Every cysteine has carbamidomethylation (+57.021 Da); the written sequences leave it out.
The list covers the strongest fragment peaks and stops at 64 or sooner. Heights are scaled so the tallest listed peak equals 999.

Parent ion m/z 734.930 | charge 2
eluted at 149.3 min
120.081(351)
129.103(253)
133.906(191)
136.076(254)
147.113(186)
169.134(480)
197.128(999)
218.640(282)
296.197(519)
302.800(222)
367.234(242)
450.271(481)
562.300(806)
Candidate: [Delta:H(2)C(2)]-VAVATVGAVLPGNFK
Confidence: toss-up, 40%
Fragment annotation:
ion	m/z
y1	147.113
y5	562.300
b2	197.128
b3	296.197
b4	367.234
y1-H2O	129.103
b5-H2O	450.271
a2	169.134
immonium F	120.081

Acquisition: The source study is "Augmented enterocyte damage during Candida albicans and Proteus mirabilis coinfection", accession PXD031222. The study's record names Candida albicans and Proteus mirabilis HI4320. Conditions of this sample: strain: HI4320; medium: KBM cell culture medium; treatment: none (unconditioned medium); time: 5 h. The digest was prepared with trypsin. The peptides were measured on Q Exactive HF.